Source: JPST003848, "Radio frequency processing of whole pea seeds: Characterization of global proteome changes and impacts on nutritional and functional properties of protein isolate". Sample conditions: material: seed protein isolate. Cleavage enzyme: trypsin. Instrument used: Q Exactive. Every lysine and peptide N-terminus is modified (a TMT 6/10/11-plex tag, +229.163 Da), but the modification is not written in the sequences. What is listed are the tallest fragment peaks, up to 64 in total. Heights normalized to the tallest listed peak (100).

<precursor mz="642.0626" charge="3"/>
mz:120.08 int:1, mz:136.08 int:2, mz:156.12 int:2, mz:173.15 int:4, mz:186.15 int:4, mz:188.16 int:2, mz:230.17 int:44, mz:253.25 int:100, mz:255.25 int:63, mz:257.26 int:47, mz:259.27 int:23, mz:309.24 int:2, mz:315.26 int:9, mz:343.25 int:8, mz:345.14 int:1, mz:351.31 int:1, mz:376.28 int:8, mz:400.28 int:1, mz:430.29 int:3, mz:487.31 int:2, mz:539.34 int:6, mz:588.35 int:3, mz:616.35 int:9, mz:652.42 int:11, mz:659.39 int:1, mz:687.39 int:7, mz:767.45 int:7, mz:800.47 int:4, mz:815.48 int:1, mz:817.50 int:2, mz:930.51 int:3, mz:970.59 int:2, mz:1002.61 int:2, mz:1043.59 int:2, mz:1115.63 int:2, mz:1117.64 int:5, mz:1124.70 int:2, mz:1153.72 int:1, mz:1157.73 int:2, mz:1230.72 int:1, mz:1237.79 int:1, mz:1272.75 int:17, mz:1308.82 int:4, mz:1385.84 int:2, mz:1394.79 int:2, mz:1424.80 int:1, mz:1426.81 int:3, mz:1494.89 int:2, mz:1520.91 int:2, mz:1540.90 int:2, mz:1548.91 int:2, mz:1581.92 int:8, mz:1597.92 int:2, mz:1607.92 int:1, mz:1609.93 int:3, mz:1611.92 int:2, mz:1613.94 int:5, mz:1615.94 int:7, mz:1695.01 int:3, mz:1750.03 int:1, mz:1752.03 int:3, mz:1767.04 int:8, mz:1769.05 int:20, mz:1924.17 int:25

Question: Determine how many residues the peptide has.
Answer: It has 11 residues.

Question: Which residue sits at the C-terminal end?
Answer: K, lysine.

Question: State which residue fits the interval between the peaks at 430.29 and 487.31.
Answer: Here the gap is 57.02, a match for glycine (G) with its residue mass of 57.02.

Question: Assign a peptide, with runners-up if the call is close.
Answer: ISGEALKDLYK (confidence 0.99)

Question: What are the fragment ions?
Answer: 376.28 [y1]; 539.34 [y2]; 652.42 [y3]; 767.45 [y4]; 1124.70 [y5]; 1237.79 [y6]; 1308.82 [y7]; 1494.89 [y9]; 1581.92 [y10]; 343.25 [b1]; 430.29 [b2]; 487.31 [b3]; 616.35 [b4]; 687.39 [b5]; 800.47 [b6]; 1157.73 [b7]; 1272.75 [b8]; 1385.84 [b9]; 1548.91 [b10]; 315.26 [a1]; 588.35 [a4]; 659.39 [a5]; 1520.91 [a10]; 1924.17 [prec]; 345.14 [int. SGEA]; 136.08 [Imm-Y]; 230.17 [whole tag]

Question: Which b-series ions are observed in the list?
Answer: b1, b2, b3, b4, b5, b6, b7, b8, b9 and b10.